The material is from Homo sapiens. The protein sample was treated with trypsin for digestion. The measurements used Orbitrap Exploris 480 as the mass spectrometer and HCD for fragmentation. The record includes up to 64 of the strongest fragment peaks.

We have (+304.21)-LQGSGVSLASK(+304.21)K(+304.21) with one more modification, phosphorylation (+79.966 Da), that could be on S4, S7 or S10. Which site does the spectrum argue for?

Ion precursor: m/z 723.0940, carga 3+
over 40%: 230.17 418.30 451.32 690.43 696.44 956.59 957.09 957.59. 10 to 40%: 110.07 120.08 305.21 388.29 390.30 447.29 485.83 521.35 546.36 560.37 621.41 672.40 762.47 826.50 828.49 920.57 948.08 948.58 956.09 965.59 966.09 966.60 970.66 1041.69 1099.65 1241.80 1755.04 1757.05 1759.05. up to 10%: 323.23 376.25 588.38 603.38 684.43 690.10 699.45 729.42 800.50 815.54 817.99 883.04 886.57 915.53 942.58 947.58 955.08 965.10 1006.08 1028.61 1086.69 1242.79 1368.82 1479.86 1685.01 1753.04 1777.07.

Position of the modification: S4. Written out: (+304.21)-LQGS(+79.97)GVSLASK(+304.21)K(+304.21). The fragment evidence, y6++ at 621.41, y8++ at 699.45 and y6 at 1241.80, agrees with S4 but not with S7. y6++ at 621.41, y4 at 1041.69 and y6 at 1241.80 will fit S4 but will not fit S10.

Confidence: firm
Fragment ions:
305.21,tag ion
390.30,a1
418.30,b1
451.32,y1
485.83,y3++
521.35,y4++
546.36,b2
603.38,b3
621.41,y6++
672.40,b4-H3PO4
690.43,parent-H3PO4+++
699.45,y8++
729.42,b5-H3PO4
762.47,y10-H3PO4++
826.50,y11-H3PO4++
828.49,b6-H3PO4
915.53,b7-H3PO4
1028.61,b8-H3PO4
1041.69,y4
1099.65,b9-H3PO4
1241.80,y6